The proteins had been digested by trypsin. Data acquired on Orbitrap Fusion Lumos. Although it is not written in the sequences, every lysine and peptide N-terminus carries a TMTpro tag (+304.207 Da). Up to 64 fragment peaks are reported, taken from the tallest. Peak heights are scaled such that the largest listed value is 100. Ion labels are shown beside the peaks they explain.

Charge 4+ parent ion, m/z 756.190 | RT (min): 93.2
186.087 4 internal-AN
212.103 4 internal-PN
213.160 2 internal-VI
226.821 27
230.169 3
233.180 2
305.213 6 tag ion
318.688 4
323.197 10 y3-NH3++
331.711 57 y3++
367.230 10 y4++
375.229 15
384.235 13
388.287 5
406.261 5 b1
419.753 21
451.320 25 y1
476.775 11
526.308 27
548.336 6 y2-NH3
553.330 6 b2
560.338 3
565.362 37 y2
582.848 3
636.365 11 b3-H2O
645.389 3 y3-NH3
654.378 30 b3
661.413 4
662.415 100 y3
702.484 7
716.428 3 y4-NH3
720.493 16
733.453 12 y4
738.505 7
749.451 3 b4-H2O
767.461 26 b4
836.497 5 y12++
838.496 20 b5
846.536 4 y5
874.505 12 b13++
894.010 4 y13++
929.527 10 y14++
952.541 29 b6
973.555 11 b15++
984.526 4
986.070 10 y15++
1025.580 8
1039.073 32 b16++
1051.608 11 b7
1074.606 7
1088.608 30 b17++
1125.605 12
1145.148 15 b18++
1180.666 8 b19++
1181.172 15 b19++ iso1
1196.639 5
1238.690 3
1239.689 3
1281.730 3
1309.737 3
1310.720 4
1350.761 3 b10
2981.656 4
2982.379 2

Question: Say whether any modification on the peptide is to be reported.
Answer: No, none.

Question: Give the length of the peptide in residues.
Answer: Residues: 22.

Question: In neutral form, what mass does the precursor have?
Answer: It comes to 3020.731 Da, via (m/z − 1.00728) × 4.

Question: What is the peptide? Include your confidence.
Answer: TFTIANVIADLQRPTMVLAPNK
Estimated confidence: very high, 99%

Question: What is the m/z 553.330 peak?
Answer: Ion b2 is the peak at m/z 553.330: the first 2 residues (TF), charge 1+.

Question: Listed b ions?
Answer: b1, b2, b3, b4, b5, b6, b7, b10, b13, b15, b16, b17, b18 and b19.